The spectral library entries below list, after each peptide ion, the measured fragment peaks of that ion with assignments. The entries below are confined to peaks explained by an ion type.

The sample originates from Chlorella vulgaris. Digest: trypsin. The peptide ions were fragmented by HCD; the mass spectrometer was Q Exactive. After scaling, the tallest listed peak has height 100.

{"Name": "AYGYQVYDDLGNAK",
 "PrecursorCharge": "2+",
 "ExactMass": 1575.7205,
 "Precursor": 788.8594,
 "peakList": [[136.08, 100, "Imm-Y"], [129.10, 44, "y1-H2O"], [101.07, 42, "Imm-Q"], [147.11, 24, "y1"], [292.13, 23, "b3"], [895.41, 21, "y8"], [207.11, 21, "a2"], [235.11, 20, "b2"], [732.35, 18, "y7"], [286.14, 16, "DLG internal"], [200.14, 14, "y2-H2O"], [389.21, 12, "y4"], [201.12, 7, "y2-NH3"], [617.32, 6, "y6"], [1342.62, 6, "y12"], [994.48, 5, "y9"], [130.09, 5, "y1-NH3"], [1105.52, 5, "y10-NH3"], [502.30, 5, "y5"]]}
Confidence in the match: high, 90%

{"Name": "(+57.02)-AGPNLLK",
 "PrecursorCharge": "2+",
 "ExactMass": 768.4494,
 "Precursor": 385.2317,
 "peakList": [[101.07, 100, "a1"], [584.38, 35, "y5"], [325.19, 28, "PNL internal"], [147.11, 27, "y1"], [129.10, 27, "y1-H2O"], [212.10, 24, "PN internal"], [641.40, 24, "y6"], [158.09, 23, "a2"], [130.09, 18, "y1-NH3"], [186.09, 17, "b2"], [292.69, 14, "y5 2+"], [260.20, 12, "y2"], [382.21, 8, "GPNL internal"], [487.32, 8, "y4"], [269.12, 8, "GPN internal"], [373.28, 7, "y3"], [397.18, 5, "b4"], [438.27, 5, "PNLL internal"], [510.27, 5, "b5"], [228.13, 4, "NL internal"], [127.09, 4, "GP-CO internal"], [244.17, 3, "y4 2+"], [129.07, 3, "b1"], [200.14, 3, "NL-CO internal"], [155.08, 3, "GP internal"], [184.11, 3, "PN-CO internal"], [341.22, 2, "NLL internal"]]}
Confidence in the match: high, 85%